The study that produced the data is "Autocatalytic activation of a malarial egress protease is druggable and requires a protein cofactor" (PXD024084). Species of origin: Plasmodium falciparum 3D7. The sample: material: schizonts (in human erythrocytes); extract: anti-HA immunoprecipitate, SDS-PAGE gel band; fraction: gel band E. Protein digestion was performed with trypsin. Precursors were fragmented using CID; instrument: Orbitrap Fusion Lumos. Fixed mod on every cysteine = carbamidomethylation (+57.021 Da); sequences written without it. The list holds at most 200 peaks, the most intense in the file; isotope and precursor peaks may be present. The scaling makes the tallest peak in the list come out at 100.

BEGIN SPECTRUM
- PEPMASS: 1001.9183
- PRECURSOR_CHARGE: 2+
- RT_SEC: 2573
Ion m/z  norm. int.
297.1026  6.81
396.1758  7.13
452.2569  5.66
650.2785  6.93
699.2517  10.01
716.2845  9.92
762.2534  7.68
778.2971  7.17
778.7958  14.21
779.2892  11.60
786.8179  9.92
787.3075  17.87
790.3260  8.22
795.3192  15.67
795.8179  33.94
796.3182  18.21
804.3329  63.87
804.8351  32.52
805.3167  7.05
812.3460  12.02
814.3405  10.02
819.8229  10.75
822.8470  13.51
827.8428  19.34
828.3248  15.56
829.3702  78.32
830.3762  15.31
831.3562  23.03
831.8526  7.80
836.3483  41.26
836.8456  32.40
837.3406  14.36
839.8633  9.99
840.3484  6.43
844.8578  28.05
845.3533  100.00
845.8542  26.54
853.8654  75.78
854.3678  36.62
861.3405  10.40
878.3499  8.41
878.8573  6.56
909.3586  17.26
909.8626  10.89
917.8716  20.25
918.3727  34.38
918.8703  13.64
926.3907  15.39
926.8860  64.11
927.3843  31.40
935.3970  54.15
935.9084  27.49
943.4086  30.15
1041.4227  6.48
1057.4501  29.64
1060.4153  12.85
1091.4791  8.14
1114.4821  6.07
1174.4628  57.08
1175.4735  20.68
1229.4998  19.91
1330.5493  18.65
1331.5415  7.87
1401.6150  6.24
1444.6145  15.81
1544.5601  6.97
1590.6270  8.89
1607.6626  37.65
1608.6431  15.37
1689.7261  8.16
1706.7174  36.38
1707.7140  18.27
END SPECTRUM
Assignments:
y2: 297.1026
y3: 396.1758
y9: 1060.4153
y10: 1174.4628
b6: 716.2845
b7: 829.3702
b8: 943.4086
b9: 1057.4501
b10: 1114.4821
b11: 1229.4998
b12: 1330.5493
b13: 1444.6145
b14: 1607.6626
b14^2+: 804.3329
b15: 1706.7174
b15^2+: 853.8654
b16^2+: 935.3970
b6-NH3: 699.2517
b7-NH3: 812.3460
b8-NH3: 926.3907
b14-NH3: 1590.6270
b14-H2O^2+: 795.3192
b14-NH3^2+: 795.8179
b15-H2O^2+: 844.8578
b15-NH3^2+: 845.3533
b16-NH3^2+: 926.8860
b14-NH3^2+ iso1: 796.3182
b14^2+ iso1: 804.8351
b7 iso1: 830.3762
b15-NH3^2+ iso1: 845.8542
b15^2+ iso1: 854.3678
b16-NH3^2+ iso1: 927.3843
y10 iso1: 1175.4735
b12 iso1: 1331.5415
b15 iso1: 1707.7140
Top candidate: KDDENNINNGDTNYVYD
Estimated confidence: 99%
Formula: C82H119N23O36
Precursor error: +1.6 ppm
Explained intensity: 68%
Bond coverage: 11 of 16
Protein: Serine-repeat antigen protein 6 (SERA6, Q9TY96)
Residues: 549-565
Organism: Plasmodium falciparum
Neutral mass: 2001.822 Da
Specificity: one end was not made by the enzyme